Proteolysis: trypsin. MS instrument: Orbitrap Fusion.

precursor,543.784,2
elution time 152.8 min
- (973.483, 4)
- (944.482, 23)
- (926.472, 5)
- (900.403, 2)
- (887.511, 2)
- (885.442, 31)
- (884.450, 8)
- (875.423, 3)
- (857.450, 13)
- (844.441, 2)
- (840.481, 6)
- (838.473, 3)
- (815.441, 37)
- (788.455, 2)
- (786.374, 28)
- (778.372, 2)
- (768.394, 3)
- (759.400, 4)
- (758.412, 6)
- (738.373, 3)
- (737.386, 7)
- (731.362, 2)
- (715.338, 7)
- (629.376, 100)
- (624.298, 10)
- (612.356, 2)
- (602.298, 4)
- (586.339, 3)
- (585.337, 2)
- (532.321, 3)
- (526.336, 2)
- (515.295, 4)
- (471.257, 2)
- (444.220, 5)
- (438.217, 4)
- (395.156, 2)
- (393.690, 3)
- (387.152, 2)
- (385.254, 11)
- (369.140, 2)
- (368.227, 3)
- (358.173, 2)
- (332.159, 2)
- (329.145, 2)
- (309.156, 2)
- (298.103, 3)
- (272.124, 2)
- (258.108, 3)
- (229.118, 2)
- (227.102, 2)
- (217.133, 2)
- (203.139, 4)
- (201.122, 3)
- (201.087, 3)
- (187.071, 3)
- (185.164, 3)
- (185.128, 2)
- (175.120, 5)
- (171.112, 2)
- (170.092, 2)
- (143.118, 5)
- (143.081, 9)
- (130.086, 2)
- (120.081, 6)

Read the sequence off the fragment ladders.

Neutral mass 1085.553 Da (precursor m/z 543.784, 2+).

y series read C-terminus first; origin at water plus a proton (19.018):
y1 175.120: +156.102 = R
y3 385.254: +210.134 = possibly L/I + P (order not shown)
y4 532.321: +147.067 = F
y5 629.376: +97.055 = P
y6 758.412: +129.036 = E
y7 815.441: +57.029 = G
y8 944.482: +129.041 = E
MH+ minus the last y ion: 142.08 = a mass that would fit A + A

For the b series, read from the N-terminus and start from a proton (1.007):
b2 143.081: +142.074 = a mass that would fit A + A
b3 272.124: +129.043 = E
b4 329.145: +57.021 = G

Combined: {142.074}EGEPF{210.134}R. These steps give only the mass of each gap.

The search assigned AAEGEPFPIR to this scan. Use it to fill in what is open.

AA weighs 142.074, for the gap of 142.074.
PI weighs 210.137, for the gap of 210.134.
The peptide's calculated mass is 1085.551 Da.

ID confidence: 0.99
Peak annotations: 120.08: imm(F), 143.08: b2, 175.12: y1, 187.07: int. EG, 201.09: int. AE, 227.10: int. EP, 258.11: int. AEG, 272.12: b3, 329.15: b4, 368.23: y3-NH3, 385.25: y3, 387.15: int. AEGE, 515.30: y4-NH3, 532.32: y4, 629.38: y5, 758.41: y6, 815.44: y7, 926.47: y8-H2O, 944.48: y8